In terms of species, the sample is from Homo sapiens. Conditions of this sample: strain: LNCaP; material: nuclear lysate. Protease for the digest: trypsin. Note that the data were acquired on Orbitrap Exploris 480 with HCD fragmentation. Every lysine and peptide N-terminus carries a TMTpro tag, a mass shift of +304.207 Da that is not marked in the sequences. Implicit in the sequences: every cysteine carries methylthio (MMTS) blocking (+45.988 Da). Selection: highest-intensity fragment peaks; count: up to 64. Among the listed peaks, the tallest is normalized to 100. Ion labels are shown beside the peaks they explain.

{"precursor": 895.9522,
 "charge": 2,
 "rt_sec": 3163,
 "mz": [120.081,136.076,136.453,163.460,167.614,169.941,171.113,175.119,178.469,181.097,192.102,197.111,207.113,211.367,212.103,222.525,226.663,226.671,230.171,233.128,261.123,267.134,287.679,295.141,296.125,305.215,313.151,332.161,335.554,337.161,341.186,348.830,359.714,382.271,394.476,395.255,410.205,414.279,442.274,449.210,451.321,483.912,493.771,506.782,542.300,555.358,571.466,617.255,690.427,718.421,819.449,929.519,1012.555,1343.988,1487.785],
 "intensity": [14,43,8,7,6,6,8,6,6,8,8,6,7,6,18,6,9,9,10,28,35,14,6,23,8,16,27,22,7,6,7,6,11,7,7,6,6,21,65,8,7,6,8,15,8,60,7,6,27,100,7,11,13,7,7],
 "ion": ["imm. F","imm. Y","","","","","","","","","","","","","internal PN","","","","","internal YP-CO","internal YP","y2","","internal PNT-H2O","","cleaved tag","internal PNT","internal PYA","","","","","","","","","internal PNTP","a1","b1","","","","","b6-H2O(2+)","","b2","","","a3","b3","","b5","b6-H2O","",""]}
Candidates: {"HLYPNTPYAYTF": "low, 60%"}